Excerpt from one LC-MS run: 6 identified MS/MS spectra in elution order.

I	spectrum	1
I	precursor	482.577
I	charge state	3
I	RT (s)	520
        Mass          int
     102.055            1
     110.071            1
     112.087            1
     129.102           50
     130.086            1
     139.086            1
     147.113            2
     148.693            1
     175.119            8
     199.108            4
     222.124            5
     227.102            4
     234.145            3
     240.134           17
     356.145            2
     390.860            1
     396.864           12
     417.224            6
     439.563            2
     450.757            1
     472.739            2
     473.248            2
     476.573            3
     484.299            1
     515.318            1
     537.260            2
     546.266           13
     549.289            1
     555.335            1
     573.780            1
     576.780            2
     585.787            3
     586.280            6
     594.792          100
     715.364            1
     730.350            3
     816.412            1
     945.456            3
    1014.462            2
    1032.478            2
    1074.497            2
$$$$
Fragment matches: {"102.06": "a1", "112.09": "imm R-NH3", "175.12": "y1", "199.11": "internal PE-CO", "227.10": "internal PE", "240.13": "b2-H2O", "356.15": "internal PEE", "396.86": "y10^3", "417.22": "y7^2", "439.56": "y11^3", "472.74": "y8-H2O^2", "476.57": "prec-H2O^3", "484.30": "y4-NH3", "537.26": "y9-H2O^2", "546.27": "y9^2", "555.34": "y5-NH3", "585.79": "y10-H2O^2", "586.28": "y10-NH3^2", "594.79": "y10^2", "715.36": "y6-NH3", "816.41": "y7-NH3", "945.46": "y8-NH3", "1074.50": "y9-NH3"}
Putative peptide: EKPEETC(cam)AAVRR, probability 90%

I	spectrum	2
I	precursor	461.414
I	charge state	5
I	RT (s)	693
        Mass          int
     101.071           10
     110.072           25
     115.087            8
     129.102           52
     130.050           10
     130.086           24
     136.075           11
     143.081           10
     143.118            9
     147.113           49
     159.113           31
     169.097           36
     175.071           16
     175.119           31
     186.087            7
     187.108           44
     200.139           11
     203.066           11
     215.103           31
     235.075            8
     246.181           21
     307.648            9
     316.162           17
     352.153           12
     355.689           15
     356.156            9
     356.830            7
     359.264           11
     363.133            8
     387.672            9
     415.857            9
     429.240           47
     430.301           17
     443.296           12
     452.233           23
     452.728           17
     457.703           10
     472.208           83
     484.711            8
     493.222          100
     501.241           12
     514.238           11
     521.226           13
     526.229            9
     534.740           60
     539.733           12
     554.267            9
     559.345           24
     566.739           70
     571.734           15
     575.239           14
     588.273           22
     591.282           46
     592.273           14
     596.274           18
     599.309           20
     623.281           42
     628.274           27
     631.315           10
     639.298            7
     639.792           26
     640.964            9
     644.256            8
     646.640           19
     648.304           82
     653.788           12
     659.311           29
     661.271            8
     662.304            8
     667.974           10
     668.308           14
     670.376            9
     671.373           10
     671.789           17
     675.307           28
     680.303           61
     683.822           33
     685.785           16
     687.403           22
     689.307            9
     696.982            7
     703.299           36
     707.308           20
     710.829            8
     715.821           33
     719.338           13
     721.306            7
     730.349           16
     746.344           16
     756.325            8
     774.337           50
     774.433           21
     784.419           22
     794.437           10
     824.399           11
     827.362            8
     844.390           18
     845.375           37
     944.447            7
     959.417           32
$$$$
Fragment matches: {"101.07": "imm Q", "110.07": "imm H", "175.12": "y1", "187.11": "a2", "215.10": "b2", "415.86": "y10^3", "457.70": "y7^2", "472.21": "y3", "484.71": "y8-NH3^2", "493.22": "y8^2", "501.24": "internal TRDQ", "534.74": "y9-CH4SO^2", "566.74": "y9^2", "591.28": "y10-CH4SO^2", "623.28": "y10^2", "644.26": "y5", "648.30": "y11-CH4SO^2", "667.97": "y17^3", "668.31": "y17^3 iso1", "671.79": "y11-NH3^2", "680.30": "y11^2", "683.82": "y12-CH4SO^2", "696.98": "y18^3", "707.31": "y12-NH3^2", "715.82": "y12^2", "944.45": "b9"}
Putative peptide: VDSTRDQAANLM(ox)ANRGDHC(cam)R, probability 99%
Probable co-eluting peptide: M(ox)SQEALVK, charge 2, m/z 461.24; its peaks: y1 147.11, b2 235.08, y2 246.18, y3 359.26, b3 363.13, y4 430.30, y5 559.35, y6 687.40, y7 774.43

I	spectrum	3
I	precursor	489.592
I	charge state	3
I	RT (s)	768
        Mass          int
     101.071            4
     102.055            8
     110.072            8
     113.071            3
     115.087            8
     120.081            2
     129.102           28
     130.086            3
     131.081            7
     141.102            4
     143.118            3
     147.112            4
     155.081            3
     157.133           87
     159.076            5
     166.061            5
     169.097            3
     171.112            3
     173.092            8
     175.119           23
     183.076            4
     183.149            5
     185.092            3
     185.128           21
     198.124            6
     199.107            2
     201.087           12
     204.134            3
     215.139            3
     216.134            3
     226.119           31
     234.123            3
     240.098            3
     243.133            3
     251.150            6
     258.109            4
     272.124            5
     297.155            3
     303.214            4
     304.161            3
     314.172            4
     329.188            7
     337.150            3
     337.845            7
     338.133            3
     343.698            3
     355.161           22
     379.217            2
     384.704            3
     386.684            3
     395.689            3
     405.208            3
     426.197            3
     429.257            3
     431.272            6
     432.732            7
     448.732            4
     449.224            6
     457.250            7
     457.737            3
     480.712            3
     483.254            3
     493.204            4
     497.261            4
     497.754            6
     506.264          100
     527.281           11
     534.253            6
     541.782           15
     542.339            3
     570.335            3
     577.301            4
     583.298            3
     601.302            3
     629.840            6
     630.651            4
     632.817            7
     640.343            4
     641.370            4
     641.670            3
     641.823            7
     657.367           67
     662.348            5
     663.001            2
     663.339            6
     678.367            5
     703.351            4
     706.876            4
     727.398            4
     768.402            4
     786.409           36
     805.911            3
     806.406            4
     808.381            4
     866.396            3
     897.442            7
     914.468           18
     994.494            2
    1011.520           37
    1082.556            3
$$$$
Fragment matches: {"101.07": "imm Q", "102.06": "imm E", "141.10": "internal AP-CO", "157.13": "a2", "169.10": "internal AP", "173.09": "internal EA-CO", "175.12": "y1", "183.08": "internal EA-H2O", "185.13": "b2", "198.12": "internal PQ-CO", "201.09": "internal EA", "215.14": "internal IE-CO", "226.12": "internal PQ", "240.10": "internal QE-H2O", "243.13": "internal IE", "258.11": "internal QE", "272.12": "internal EAA", "297.16": "internal APQ", "303.21": "y2", "314.17": "b3", "329.19": "y5^2", "337.15": "internal PQE-H2O", "355.16": "internal PQE", "384.70": "y6-H2O^2", "426.20": "internal APQE", "431.27": "y3", "448.73": "y7-H2O^2", "449.22": "y7-NH3^2", "457.74": "y7^2", "483.25": "internal PEQK", "497.26": "y8-H2O^2", "497.75": "y8-NH3^2", "506.26": "y8^2", "541.78": "y9^2", "577.30": "y10^2", "632.82": "y11-H2O^2", "640.34": "y5-NH3", "641.82": "y11^2", "657.37": "y5", "768.40": "y6-H2O", "786.41": "y6", "897.44": "y7-NH3", "914.47": "y7", "994.49": "y8-NH3", "1011.52": "y8", "1082.56": "y9"}
Putative peptide: AIEAAPQEPEQKR, probability 99%

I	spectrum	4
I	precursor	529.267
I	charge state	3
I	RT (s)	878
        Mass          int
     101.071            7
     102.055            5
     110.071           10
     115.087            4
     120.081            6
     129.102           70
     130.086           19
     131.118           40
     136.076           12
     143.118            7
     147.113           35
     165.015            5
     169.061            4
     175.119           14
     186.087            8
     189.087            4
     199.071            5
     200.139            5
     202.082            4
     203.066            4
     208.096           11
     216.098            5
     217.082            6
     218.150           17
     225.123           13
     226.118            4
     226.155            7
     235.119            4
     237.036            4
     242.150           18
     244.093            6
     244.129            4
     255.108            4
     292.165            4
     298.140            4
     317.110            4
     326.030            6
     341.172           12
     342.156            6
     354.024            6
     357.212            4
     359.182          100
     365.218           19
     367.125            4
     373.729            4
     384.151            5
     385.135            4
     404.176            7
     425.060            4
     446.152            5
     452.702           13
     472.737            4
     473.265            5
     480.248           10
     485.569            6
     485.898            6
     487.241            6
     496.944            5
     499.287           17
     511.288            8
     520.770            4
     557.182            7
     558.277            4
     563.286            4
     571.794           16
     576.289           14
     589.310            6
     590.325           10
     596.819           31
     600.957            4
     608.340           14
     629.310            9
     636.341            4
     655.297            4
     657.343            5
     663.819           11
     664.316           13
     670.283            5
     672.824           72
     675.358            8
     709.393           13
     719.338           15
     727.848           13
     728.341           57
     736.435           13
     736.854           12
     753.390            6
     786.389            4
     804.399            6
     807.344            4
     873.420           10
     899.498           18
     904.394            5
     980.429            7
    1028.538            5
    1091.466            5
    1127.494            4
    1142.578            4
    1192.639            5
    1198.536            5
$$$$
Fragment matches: {"101.07": "imm Q", "102.06": "imm E", "120.08": "imm F", "129.10": "y1-H2O", "130.09": "y1-NH3", "136.08": "imm Y", "147.11": "y1", "200.14": "y2-H2O", "218.15": "y2", "225.12": "b2-NH3", "242.15": "b2", "317.11": "internal SDN", "365.22": "y3", "446.15": "internal SDNE", "480.25": "y4", "563.29": "y9-NH3^2", "571.79": "y9^2", "590.33": "y5-H2O", "608.34": "y5", "629.31": "y10^2", "663.82": "y11-H2O^2", "664.32": "y11-NH3^2", "672.82": "y11^2", "727.85": "y12-H2O^2", "728.34": "y12-NH3^2", "736.44": "y6", "736.85": "y12^2", "899.50": "y7", "1028.54": "y8", "1142.58": "y9"}
Putative peptide: LQSDNEYKKDFAK, probability 99%

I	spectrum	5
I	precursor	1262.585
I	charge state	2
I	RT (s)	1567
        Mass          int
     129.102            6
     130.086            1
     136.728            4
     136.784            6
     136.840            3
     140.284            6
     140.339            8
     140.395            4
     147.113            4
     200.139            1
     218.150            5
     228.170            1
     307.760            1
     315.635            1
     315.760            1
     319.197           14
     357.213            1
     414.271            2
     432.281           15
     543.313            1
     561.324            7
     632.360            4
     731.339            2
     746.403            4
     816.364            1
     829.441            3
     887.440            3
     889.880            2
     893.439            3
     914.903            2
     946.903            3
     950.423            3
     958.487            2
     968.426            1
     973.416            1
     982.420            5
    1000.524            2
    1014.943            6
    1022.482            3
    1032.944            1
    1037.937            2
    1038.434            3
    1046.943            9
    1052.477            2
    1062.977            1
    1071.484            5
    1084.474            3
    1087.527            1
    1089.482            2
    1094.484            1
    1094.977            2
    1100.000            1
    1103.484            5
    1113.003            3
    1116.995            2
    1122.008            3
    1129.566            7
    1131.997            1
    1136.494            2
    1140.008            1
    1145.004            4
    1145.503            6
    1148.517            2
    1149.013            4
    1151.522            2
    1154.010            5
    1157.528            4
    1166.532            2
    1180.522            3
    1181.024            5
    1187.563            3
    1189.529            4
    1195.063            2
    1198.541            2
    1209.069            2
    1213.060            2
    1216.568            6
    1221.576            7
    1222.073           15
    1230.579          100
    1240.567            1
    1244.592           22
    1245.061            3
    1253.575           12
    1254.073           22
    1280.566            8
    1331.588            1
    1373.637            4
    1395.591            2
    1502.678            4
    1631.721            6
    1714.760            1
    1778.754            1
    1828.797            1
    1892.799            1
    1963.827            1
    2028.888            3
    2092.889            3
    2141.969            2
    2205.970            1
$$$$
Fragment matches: {"129.10": "y1-H2O", "130.09": "y1-NH3", "147.11": "y1", "200.14": "y2-H2O", "218.15": "y2", "228.17": "b2", "319.20": "y3", "357.21": "b3", "414.27": "y4-H2O", "432.28": "y4", "543.31": "y5-H2O", "561.32": "y5", "632.36": "y6", "731.34": "b6", "746.40": "y7", "816.36": "b13^2", "829.44": "y8-CH4SO", "887.44": "b7", "889.88": "b14^2", "893.44": "y8", "946.90": "b15^2", "958.49": "y9-CH4SO", "973.42": "b16-H2O^2", "982.42": "b16^2", "1000.52": "b8", "1022.48": "y9", "1037.94": "b17-H2O^2", "1038.43": "b17-NH3^2", "1046.94": "b17^2", "1052.48": "y18-CH4SO^2", "1084.47": "y18^2", "1087.53": "y10-CH4SO", "1094.48": "b18-H2O^2", "1094.98": "b18-NH3^2", "1103.48": "b18^2", "1129.57": "b9", "1145.00": "b19-H2O^2", "1145.50": "b19-NH3^2", "1151.52": "y10", "1154.01": "b19^2", "1180.52": "b20-H2O^2", "1181.02": "b20-NH3^2", "1189.53": "b20^2", "1216.57": "y11-CH4SO", "1230.58": "prec-CH4SO^2", "1244.59": "b10", "1253.58": "prec-H2O^2", "1254.07": "prec-NH3^2", "1280.57": "y11", "1331.59": "y12-CH4SO", "1373.64": "b11", "1395.59": "y12", "1502.68": "b12", "1631.72": "b13", "1714.76": "b14-CH4SO", "1778.75": "b14", "1828.80": "b15-CH4SO", "1892.80": "b15", "1963.83": "b16", "2028.89": "b17-CH4SO", "2092.89": "b17", "2141.97": "b18-CH4SO", "2205.97": "b18"}
Putative peptide: VKEMNERLEDEEEM(ox)NAELTAK, probability 99%

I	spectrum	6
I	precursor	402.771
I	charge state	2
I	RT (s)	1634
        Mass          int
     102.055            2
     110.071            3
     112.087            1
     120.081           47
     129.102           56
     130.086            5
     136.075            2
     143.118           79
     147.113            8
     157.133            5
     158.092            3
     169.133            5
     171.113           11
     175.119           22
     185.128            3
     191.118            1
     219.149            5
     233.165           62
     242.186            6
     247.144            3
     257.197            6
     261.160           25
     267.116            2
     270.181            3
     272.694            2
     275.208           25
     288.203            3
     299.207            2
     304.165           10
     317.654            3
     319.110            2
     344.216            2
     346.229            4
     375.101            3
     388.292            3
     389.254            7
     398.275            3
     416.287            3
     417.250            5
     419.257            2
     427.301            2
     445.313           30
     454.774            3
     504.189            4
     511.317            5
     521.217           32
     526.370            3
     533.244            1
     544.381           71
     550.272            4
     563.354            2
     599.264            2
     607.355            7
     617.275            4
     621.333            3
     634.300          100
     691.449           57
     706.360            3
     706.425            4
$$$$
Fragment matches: {"120.08": "imm F", "129.10": "y1-H2O", "130.09": "y1-NH3", "147.11": "y1", "233.17": "a2", "242.19": "y2-H2O", "261.16": "b2", "270.18": "internal GVL", "272.69": "y5^2", "346.23": "y6^2", "389.25": "b3", "398.28": "y4-H2O", "416.29": "y4", "544.38": "y5", "691.45": "y6"}
Putative peptide: LFKGVLK, probability 85%; else other, probability 15%

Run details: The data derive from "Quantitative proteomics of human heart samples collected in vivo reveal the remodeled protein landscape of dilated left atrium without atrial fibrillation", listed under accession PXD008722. Species sampled: Homo sapiens. Sample details: material: right atrium biopsy; clinical group: mitral valve regurgitation; fraction: 7. Cleavage enzyme: trypsin. Peptides were fragmented with HCD and the spectra were recorded on Q Exactive.